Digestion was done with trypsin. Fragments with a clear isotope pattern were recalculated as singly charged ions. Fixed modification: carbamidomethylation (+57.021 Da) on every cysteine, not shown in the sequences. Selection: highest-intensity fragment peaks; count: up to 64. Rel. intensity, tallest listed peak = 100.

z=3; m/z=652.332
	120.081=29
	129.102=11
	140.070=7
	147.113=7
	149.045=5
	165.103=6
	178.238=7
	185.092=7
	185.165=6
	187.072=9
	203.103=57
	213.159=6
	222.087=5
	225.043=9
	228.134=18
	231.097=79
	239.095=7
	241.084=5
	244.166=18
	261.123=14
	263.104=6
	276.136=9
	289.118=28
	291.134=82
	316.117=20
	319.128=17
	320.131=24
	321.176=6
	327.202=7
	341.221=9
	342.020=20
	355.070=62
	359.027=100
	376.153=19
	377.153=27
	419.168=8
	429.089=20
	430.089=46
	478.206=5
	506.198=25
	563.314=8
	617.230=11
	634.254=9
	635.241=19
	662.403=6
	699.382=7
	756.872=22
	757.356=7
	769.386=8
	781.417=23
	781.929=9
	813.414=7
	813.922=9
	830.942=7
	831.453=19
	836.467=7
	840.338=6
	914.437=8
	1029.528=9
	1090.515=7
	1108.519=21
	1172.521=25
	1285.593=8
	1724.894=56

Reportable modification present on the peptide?
Reportable modification: yes; oxidation on M14.

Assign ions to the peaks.
147.113 y1, 321.176 y3, 840.338 y7, 1172.521 y10, 1285.593 y11, 756.872 y13(2+), 813.414 y14(2+), 1724.894 y15, 231.097 b2, 129.102 y1-H2O, 1108.519 y10-CH4SO, 781.417 y14-CH4SO(2+), 203.103 a2, 327.202 int VLN, 341.221 int LNL, 120.081 imm(F), 813.922 y14(2+) M+1

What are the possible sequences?
TEVLNLLGFKQDEM[+15.9949]SSK (99%)